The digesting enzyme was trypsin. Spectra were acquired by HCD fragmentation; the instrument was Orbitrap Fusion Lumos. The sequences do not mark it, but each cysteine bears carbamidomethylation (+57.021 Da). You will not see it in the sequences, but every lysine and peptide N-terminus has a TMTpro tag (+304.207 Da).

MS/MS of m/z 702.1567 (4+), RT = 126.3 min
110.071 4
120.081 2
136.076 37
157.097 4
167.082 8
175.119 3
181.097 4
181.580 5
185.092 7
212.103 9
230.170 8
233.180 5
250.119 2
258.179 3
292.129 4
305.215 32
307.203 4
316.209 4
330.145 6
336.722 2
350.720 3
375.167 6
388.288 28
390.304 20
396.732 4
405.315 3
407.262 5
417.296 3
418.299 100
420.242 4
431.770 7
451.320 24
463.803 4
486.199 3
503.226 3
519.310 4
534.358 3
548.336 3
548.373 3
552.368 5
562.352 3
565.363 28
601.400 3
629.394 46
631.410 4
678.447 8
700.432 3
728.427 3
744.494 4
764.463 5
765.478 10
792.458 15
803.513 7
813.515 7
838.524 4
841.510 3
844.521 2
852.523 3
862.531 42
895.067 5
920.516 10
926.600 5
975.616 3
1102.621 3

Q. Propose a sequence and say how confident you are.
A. {"IPNYQLS[+79.9663]PTKLPSINK": 0.98}

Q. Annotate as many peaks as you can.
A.
ion	m/z
imm(Y)	136.076
internal PS-CO	157.097
internal PS-H2O	167.082
internal PS	185.092
internal PN	212.103
internal YQ	292.129
whole tag	305.215
internal PNY	375.167
a1	390.304
b1	418.299
y5^2+	431.770
y1	451.320
internal PNYQ	503.226
internal TK	534.358
y2-NH3	548.336
y2	565.363
a3	601.400
b3	629.394
internal PTK	631.410
y3	678.447
internal PTKL	744.494
a4	764.463
y4	765.478
b4	792.458
y9^2+	803.513
y5-H2O	844.521
y5	862.531
b5	920.516
y6	975.616
b7-H3PO4	1102.621